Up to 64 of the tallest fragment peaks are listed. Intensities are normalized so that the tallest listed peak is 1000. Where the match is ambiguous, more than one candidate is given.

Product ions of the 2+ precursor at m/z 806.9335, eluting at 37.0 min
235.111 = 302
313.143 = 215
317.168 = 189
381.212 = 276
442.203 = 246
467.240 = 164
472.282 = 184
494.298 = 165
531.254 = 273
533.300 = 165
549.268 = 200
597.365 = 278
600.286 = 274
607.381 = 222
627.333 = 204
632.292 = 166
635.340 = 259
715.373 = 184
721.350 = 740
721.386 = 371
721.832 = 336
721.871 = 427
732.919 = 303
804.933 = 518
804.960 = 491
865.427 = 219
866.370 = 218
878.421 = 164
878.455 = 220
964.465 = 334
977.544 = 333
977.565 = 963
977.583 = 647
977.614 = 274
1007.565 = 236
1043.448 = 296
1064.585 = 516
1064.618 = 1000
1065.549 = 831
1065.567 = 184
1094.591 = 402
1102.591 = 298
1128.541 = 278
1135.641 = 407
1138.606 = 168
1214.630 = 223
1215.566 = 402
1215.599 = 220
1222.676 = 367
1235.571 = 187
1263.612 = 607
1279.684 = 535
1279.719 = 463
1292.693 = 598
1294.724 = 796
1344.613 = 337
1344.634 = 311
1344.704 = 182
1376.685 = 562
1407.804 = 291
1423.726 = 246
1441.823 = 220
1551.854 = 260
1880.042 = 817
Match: FSVGSASPSSVLLYAK (99%)
PTMs: none; Theoretical neutral mass: 1611.8508 Da; Explained intensity: 20%; Backbone bonds with an ion: 9 of 15; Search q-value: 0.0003
Fragment ions: y9 = 977.565; y13 = 1279.684; y10 = 1064.585; y11 = 1135.641; y12 = 1222.676; b2 = 235.111; y3 = 381.212; b6-H2O = 531.254; b13-H2O = 1214.630; y5 = 607.381; b6 = 549.268; y4 = 494.298

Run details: The specimen is from Mus musculus. Sample conditions: run type: fraction series; material: cardiac mitochondria; extract: SDS-PAGE in-gel tryptic digest. Proteolysis was carried out with trypsin. Recorded on TripleTOF 5600.